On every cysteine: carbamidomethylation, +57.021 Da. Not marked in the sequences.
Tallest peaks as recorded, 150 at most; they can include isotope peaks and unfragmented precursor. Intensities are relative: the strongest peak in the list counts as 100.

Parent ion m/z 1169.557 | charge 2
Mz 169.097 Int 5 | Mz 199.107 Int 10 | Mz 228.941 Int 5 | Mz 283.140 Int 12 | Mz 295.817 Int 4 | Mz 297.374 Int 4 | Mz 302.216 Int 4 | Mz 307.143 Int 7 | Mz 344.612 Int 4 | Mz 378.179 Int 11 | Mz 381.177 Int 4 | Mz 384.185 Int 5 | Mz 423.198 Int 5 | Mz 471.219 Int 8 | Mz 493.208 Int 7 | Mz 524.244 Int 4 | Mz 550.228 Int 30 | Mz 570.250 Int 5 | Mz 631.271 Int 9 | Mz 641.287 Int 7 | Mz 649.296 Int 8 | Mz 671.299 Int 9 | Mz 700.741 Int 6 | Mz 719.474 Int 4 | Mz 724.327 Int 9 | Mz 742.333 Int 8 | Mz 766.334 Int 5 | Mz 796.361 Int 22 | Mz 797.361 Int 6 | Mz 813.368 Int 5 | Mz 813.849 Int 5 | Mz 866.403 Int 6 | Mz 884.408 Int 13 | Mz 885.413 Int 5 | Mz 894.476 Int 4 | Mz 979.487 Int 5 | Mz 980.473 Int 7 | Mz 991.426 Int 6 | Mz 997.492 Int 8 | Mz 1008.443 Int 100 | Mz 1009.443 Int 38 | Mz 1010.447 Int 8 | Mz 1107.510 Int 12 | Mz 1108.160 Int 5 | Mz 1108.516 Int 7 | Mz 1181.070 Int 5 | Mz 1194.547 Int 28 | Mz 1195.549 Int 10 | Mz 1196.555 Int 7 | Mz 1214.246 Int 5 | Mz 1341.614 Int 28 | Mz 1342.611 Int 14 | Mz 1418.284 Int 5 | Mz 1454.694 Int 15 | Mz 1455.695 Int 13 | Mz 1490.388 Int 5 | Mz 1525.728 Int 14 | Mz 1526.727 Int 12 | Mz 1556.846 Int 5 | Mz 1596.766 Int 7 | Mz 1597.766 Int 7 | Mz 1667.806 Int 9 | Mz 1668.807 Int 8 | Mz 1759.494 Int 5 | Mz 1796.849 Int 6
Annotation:
| m/z | ion |
|---|---|
| 307.143 | y2 +CK |
| 378.179 | y3 +A |
| 493.208 | y4 +D |
| 550.228 | y5 +G |
| 649.296 | y6 +V |
| 796.361 | y7 +F |
| 1008.443 | y9 +PD |
| 1107.510 | y10 +V |
| 1194.547 | y11 +S |
| 1341.614 | y12 +F |
| 1454.694 | y13 +L |
| 1525.728 | y14 +A |
| 1596.766 | y15 +A |
| 1667.806 | y16 +A |
| 1796.849 | y17 +E |
| 199.107 | b2 +TP |
| 384.185 | b4 +AN |
| 471.219 | b5 +S |
| 671.299 | b7 +AE |
| 742.333 | b8 +A |
| 813.368 | b9 +A |
| 884.408 | b10 +A |
| 997.492 | b11 +L |
| 524.244 | b6-H2O |
| 724.327 | b8-H2O |
| 866.403 | b10-H2O |
| 979.487 | b11-H2O |
| 980.473 | b11-NH3 |
| 169.097 | internal-PA |
| 283.140 | internal-PAN |
| 570.250 | internal-PANSAE |
| 631.271 | internal-PDFVGD |
| 797.361 | y7 isotope |
| 885.413 | b10 isotope |
| 1009.443 | y9 isotope |
| 1010.447 | y9 2nd isotope |
| 1108.516 | y10 isotope |
| 1195.549 | y11 isotope |
| 1196.555 | y11 2nd isotope |
| 1342.611 | y12 isotope |
| 1455.695 | y13 isotope |
| 1526.727 | y14 isotope |
| 1597.766 | y15 isotope |
| 1668.807 | y16 isotope |
Leading candidate: TPANSAEAAALFSVPDFVGDACK
Probability: 99%
Molecular formula: C102H156N26O35S; Theoretical neutral mass: 2337.0947 Da; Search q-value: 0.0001; Source protein: Major vault protein (MVP, A0A671WGR6); Species: Sparus aurata

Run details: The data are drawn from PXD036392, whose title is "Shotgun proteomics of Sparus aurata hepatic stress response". Organism: Sparus aurata. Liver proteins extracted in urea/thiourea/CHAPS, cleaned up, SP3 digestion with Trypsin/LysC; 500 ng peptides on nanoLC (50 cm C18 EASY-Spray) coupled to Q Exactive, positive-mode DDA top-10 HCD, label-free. The sample: material: liver; trial: net handling; time: 45 days. Protein digestion was performed with trypsin. Note that the instrument was Q Exactive.